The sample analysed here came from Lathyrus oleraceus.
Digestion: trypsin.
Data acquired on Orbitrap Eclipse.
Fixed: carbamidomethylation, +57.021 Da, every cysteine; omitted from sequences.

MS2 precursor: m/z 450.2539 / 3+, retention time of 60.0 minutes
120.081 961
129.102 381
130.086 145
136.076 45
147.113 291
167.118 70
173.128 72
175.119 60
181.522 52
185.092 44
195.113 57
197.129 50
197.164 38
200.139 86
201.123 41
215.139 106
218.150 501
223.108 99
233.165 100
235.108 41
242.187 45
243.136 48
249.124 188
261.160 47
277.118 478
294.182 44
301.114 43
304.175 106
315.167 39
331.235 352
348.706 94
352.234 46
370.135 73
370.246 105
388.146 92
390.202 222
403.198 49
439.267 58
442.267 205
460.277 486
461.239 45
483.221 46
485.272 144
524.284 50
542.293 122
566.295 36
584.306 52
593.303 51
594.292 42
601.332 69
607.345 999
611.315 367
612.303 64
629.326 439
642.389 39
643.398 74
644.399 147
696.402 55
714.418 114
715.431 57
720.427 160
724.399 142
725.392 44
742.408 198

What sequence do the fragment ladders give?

Precursor m/z 450.2539 at 3+ works out to 1347.740 Da neutral mass.

With water plus a proton (19.018) as the starting point, the y ladder from the C-terminus reads:
y1 147.113: +128.095 = K
y2 218.150: +71.037 = A
y3 331.235: +113.085 = L/I
y4 460.277: +129.042 = E
y5 607.345: +147.068 = F
y6 720.427: +113.082 = L/I
Gap between the last y ion and the whole peptide (MH+): 628.32 = an open gap

b ions, from the N-terminus, starting at a proton (1.007):
b2 242.187: +241.180 = a mass that would fit K + L/I
b3 370.246: +128.059 = Q
b4 485.272: +115.026 = D
b5 542.293: +57.021 = G
b6 629.326: +87.033 = S
b7 742.408: +113.082 = L/I

The steps fix <gap 241.180>QDGSLFELAK, where a mass stands for residues that they leave open. L stands for leucine or isoleucine, which have the same mass.

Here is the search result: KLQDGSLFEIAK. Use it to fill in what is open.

- KL: calculated 241.179, observed 241.180
Calculated mass 1347.740 Da; observed 1347.740 Da.

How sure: 99%
What each peak is:
imm(F)	120.081
y1-H2O	129.102
y1-NH3	130.086
y1	147.113
y2-H2O	200.139
y2-NH3	201.123
internal EI-CO	215.139
y2	218.150
internal LF-CO	233.165
b2	242.187
internal EI	243.136
internal FE-CO	249.124
internal LF	261.160
internal FE	277.118
internal QDG	301.114
y5^2	304.175
b6^2	315.167
y3	331.235
b3-H2O	352.234
b3	370.246
internal QDGS	388.146
internal LFE	390.202
y4-H2O	442.267
y4	460.277
internal FEIA	461.239
b4	485.272
b5-H2O	524.284
b5	542.293
a6	601.332
y5	607.345
b6-H2O	611.315
b6-NH3	612.303
b6	629.326
a7	714.418
y6	720.427
b7-H2O	724.399
b7	742.408